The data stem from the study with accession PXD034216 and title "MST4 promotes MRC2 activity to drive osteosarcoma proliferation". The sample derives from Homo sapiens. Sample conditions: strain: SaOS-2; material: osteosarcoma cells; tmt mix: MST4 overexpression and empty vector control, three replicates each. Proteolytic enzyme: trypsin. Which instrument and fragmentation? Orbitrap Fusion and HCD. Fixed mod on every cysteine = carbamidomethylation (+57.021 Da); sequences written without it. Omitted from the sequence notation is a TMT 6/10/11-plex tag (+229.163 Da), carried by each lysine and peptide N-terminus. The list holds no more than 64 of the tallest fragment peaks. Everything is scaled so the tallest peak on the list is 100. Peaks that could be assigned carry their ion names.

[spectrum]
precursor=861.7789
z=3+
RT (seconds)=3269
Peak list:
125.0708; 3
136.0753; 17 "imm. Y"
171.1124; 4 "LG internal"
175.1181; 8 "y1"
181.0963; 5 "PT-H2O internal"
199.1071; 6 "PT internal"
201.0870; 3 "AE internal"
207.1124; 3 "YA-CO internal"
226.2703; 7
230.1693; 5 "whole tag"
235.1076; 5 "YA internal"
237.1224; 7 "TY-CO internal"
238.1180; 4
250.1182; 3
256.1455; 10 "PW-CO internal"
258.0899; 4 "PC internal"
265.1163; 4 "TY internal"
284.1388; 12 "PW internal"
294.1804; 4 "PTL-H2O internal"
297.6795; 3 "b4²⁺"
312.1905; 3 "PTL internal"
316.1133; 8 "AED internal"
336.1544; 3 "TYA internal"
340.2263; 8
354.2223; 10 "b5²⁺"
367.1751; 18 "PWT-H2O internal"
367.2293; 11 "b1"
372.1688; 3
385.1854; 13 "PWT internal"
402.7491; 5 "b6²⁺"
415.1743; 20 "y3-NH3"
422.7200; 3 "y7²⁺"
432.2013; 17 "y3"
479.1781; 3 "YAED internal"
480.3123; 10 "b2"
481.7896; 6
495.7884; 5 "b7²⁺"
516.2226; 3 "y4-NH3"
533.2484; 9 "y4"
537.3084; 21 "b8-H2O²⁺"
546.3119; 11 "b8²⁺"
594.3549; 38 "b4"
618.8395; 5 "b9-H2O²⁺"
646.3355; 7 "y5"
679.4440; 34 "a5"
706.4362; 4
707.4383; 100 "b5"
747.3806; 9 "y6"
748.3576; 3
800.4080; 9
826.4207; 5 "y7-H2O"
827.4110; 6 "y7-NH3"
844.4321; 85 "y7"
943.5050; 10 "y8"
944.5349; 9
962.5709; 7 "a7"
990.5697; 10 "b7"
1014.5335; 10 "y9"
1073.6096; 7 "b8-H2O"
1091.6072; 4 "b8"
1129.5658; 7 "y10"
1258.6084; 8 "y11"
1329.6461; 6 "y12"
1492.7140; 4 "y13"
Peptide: HLGGIPWTYAEDAVPTLTPCR
Reliability: high, 99%
Mods: only the fixed ones; Calculated mass: 2582.3154 Da; Mass error: -0.2 ppm; Share of listed intensity explained: 91%; Neutral mass: 2582.315 Da